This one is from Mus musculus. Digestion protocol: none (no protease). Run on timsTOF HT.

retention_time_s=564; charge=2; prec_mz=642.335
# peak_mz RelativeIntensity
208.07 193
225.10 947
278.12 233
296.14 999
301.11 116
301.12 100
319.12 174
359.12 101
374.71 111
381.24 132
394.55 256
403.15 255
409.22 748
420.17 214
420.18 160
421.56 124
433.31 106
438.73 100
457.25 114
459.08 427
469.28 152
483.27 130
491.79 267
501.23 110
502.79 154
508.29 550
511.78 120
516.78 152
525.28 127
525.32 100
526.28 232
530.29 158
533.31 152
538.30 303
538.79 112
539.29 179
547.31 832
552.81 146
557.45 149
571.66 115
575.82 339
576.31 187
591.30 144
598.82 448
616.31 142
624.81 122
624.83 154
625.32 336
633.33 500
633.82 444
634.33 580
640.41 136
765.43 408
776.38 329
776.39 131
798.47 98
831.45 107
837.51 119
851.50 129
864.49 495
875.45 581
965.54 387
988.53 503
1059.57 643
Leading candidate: SHAIVKEVTQGD
Assignment confidence: 99%
Mods: none; Formula: C54H90N16O20; Calculated monoisotopic mass: 1282.6517 Da; Backbone bonds with an ion: 10 of 11; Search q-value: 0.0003; Protein match: Neurofilament medium polypeptide (Nefm, P08553); Order not shown by the fragments: K6-E7
Labelled peaks:
225.10  b2
278.12  b3-H2O
296.14  b3
301.11  y3-H2O
319.12  y3
403.15  y4-NH3
409.22  b4
420.17  y4
483.27  b9++
501.23  y5-H2O
508.29  b5
530.29  y10++
538.30  b10-H2O++
538.79  b10-NH3++
547.31  b10++
575.82  b11++
598.82  y11++
633.33  prec-H2O++
633.82  prec-NH3++
634.33  prec-NH3++ isotope
765.43  b7
776.38  y7
864.49  b8
875.45  y8
965.54  b9
988.53  y9
1059.57  y10